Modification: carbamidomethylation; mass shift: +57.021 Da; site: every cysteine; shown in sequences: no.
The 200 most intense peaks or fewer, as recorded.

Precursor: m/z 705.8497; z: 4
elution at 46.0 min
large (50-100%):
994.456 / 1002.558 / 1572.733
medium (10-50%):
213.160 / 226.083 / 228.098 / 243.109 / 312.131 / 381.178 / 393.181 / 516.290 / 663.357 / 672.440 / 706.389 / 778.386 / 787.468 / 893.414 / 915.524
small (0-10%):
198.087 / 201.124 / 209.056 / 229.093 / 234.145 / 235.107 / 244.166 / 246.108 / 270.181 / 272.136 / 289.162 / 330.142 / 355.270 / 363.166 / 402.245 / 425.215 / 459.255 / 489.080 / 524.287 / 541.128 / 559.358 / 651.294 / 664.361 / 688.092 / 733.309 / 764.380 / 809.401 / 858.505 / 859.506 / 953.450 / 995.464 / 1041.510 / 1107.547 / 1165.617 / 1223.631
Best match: LVNQSISLHQNHNNNITDDFNINR (prob. 0.90)
Modifications: none | Bonds covered: 9 of 23 | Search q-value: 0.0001 | Protein: Alanine--tRNA ligase (G4VNT2) | Taxon: Schistosoma mansoni | Observed mass: 2819.370 Da | Residues whose order the peaks leave open: L1-V2, N3-N15, N23-R24
Fragment ions: internal SI = 201.124; b2+ = 213.160; internal NN = 229.093; internal NQ = 243.109; y2-NH3+ = 272.136; y2+ = 289.162; internal NQS-H2O = 312.131; internal NQS = 330.142; y3+ = 402.245; y4+ = 516.290; b5-H2O+ = 524.287; y5+ = 663.357; y5+ isotope = 664.361; y6+ = 778.386; y7+ = 893.414; y8+ = 994.456; y8+ isotope = 995.464; y9+ = 1107.547
Probable second peptide in the scan: STGYSGADISVVVR, charge 2, m/z 705.86; its peaks: b3+ = 246.108; y5+ = 559.358; y6+ = 672.440; y7+ = 787.468; y8+ = 858.505; y9+ = 915.524; y10+ = 1002.558; y11+ = 1165.617

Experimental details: Sample: Schistosoma mansoni. Sample conditions: material: esophageal fragment; time: adult, 45 days after mouse infection. Digestion: trypsin.